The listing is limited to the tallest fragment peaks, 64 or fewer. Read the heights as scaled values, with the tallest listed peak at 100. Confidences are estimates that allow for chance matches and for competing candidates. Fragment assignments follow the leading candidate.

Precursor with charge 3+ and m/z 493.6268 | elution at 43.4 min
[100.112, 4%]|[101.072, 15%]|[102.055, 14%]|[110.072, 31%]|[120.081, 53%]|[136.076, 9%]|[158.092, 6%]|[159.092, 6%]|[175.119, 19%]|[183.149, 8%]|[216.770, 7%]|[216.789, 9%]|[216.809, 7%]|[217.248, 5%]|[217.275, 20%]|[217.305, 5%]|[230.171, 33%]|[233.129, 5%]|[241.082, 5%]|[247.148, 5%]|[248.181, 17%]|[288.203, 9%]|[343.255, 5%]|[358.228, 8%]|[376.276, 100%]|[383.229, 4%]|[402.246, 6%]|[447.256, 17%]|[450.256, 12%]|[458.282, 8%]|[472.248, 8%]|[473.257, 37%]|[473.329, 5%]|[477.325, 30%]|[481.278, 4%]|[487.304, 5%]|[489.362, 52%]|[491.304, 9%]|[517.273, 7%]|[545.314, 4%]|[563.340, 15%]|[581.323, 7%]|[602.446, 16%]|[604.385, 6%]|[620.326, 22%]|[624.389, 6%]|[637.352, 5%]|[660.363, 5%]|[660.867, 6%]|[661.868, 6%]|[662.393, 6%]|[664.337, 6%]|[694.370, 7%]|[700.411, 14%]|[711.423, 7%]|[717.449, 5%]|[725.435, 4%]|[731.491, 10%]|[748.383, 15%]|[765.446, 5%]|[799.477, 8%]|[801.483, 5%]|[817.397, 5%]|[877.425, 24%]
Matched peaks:
376.276  y1 +K[+229.1629]
489.362  y2 +I
602.446  y3 +L
731.491  y4 +E
358.228  b1 +[+229.1629]-Q
473.257  b2 +D
620.326  b3 +F
748.383  b4 +Q
877.425  b5 +E
101.072  imm(Q)
102.055  imm(E)
120.081  imm(F)
230.171  whole tag
Match: [+229.1629]-QDFQELIK[+229.1629]
Confidence in the match: very high
Next best: none
Modifications: a TMT 6/10/11-plex tag on the N-terminus and a TMT 6/10/11-plex tag on K8 | Chemical formula: C62[13C]8H113N13[15N]2O19 | Calculated monoisotopic mass: 1477.8546 Da | Mass error: +2.7 ppm | Intensity explained: 48% | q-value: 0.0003 | Protein match: Vacuolar protein sorting-associated protein 33B (Vps33b, Q63616) | Protein's organism: Rattus norvegicus | Residues whose order the peaks leave open: none

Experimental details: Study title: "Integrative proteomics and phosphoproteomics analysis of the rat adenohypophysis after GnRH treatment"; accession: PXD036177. The sample was prepared from Rattus norvegicus. Conditions of this sample: material: adenohypophysis; multiplexed conditions: negative control and GnRH (gonadorelin) treated. Proteins were cut into peptides with trypsin. Mass spectrometer Q Exactive HF, fragmentation HCD.